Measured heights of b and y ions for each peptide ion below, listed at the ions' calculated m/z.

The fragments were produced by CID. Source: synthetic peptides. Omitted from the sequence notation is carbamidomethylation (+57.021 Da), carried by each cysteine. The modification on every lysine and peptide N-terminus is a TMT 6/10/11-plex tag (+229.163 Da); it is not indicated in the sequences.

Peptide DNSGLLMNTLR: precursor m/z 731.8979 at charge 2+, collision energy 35
[829.462, 100.0%] "b6"
[716.378, 77.0%] "b5"
[1118.599, 68.0%] "y10"
[960.502, 55.0%] "b7"
[345.197, 42.0%] "b1"
[917.524, 34.0%] "y8"
[603.294, 30.0%] "b4"
[1074.545, 30.0%] "b8"
[1004.556, 28.0%] "y9"
[747.418, 23.0%] "y6"
[1288.677, 23.0%] "b10"
[634.334, 21.0%] "y5"
[1175.593, 20.0%] "b9"
[459.240, 16.0%] "b2"
[546.272, 14.0%] "b3"
[860.502, 11.0%] "y7"
[503.294, 10.0%] "y4"
[288.203, 7.0%] "y2"
[389.251, 5.0%] "y3"
[502.781, 1.0%] "y9++"

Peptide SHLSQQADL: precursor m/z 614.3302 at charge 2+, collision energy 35
[548.783, 100.0%] "b8++"
[491.269, 68.0%] "b7++"
[455.751, 47.0%] "b6++"
[567.345, 23.0%] "b3"
[456.233, 16.0%] "y8++"
[782.436, 14.0%] "b5"
[654.377, 10.0%] "b4"
[327.692, 7.0%] "b4++"
[446.225, 7.0%] "y4"
[454.261, 6.0%] "b2"
[391.722, 5.0%] "b5++"
[574.283, 5.0%] "y5"
[661.315, 4.0%] "y6"
[910.494, 3.0%] "b6"
[911.458, 3.0%] "y8"
[774.399, 2.0%] "y7"
[981.531, 2.0%] "b7"
[247.129, 1.0%] "y2"
[317.202, 1.0%] "b1"

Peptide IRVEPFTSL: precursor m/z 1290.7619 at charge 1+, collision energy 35
[727.466, 100.0%] "b4"
[1159.667, 23.0%] "b8"
[499.355, 19.0%] "b2"
[598.424, 11.0%] "b3"
[948.515, 8.0%] "y8"
[971.588, 8.0%] "b6"
[1072.635, 7.0%] "b7"
[564.303, 2.0%] "y5"
[824.519, 1.0%] "b5"

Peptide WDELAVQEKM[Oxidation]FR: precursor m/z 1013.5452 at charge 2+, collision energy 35
[531.276, 100.0%] "b2"
[1495.814, 100.0%] "y10"
[660.319, 50.0%] "b3"
[748.411, 50.0%] "y10++"
[844.440, 50.0%] "b5"
[943.509, 50.0%] "b6"
[1200.610, 50.0%] "b8"

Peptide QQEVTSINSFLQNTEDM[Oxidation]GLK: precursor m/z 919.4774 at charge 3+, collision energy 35
[376.276, 100.0%] "y1"
[1015.562, 51.7%] "b7"
[902.478, 44.8%] "b6"
[808.444, 37.9%] "y5"
[815.446, 37.9%] "b5"
[1152.577, 37.9%] "y8"
[714.398, 34.5%] "b4"
[546.381, 31.0%] "y3"
[1038.534, 31.0%] "y7"
[1136.072, 31.0%] "y18++"
[937.486, 27.6%] "y6"
[871.435, 24.1%] "y13++"
[1129.605, 24.1%] "b8"
[1476.790, 24.1%] "b11"
[693.417, 20.7%] "y4"
[697.363, 17.2%] "y10++"
[1363.706, 17.2%] "b10"
[1604.848, 17.2%] "b12"
[615.330, 13.8%] "b3"
[1216.637, 13.8%] "b9"
[489.360, 10.3%] "y2"
[576.792, 10.3%] "y8++"
[640.821, 10.3%] "y9++"
[770.898, 10.3%] "y11++"
[814.414, 10.3%] "y12++"
[971.493, 10.3%] "y15++"
[1022.017, 10.3%] "y16++"
[1280.635, 10.3%] "y9"
[486.287, 6.9%] "b2"
[1071.551, 6.9%] "y17++"
[1200.102, 6.9%] "y19++"
[1393.719, 6.9%] "y10"
[358.229, 3.4%] "b1"
[519.771, 3.4%] "y7++"
[927.977, 3.4%] "y14++"

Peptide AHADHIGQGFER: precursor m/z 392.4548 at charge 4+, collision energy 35
[381.198, 100.0%] "b5++"
[353.856, 50.0%] "b8+++"
[508.251, 44.0%] "y4"
[466.251, 39.0%] "b7++"
[372.863, 26.0%] "b9+++"
[311.170, 24.0%] "b7+++"
[565.273, 18.0%] "y10++"
[219.637, 17.0%] "b2++"
[304.162, 17.0%] "y2"
[509.303, 14.0%] "b3"
[558.791, 13.0%] "b9++"
[175.119, 12.0%] "y1"
[451.230, 12.0%] "y3"
[530.280, 12.0%] "b8++"
[438.266, 11.0%] "b2"
[464.900, 10.0%] "b11+++"
[318.659, 9.0%] "y5++"
[403.711, 9.0%] "y7++"
[693.331, 9.0%] "y6"
[255.155, 8.0%] "b3++"
[624.330, 8.0%] "b4"
[636.310, 7.0%] "y5"
[292.163, 5.0%] "b6+++"
[301.207, 5.0%] "b1"
[226.119, 4.0%] "y3++"
[377.184, 4.0%] "y10+++"
[312.669, 3.0%] "b4++"
[421.886, 3.0%] "b10+++"
[472.241, 3.0%] "y8++"
[632.325, 3.0%] "b10++"
[347.169, 2.0%] "y6++"
[353.505, 2.0%] "y9+++"
[315.163, 1.0%] "y8+++"
[761.389, 1.0%] "b5"

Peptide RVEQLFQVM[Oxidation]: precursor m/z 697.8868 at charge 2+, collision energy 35
[565.830, 100.0%] "b7++"
[615.364, 95.5%] "b8++"
[614.382, 18.2%] "b3"
[1002.593, 18.2%] "b6"
[1130.652, 18.2%] "b7"
[501.800, 9.1%] "b6++"
[855.525, 9.1%] "b5"
[1229.720, 9.1%] "b8"
[265.122, 4.5%] "y2"
[742.441, 4.5%] "b4"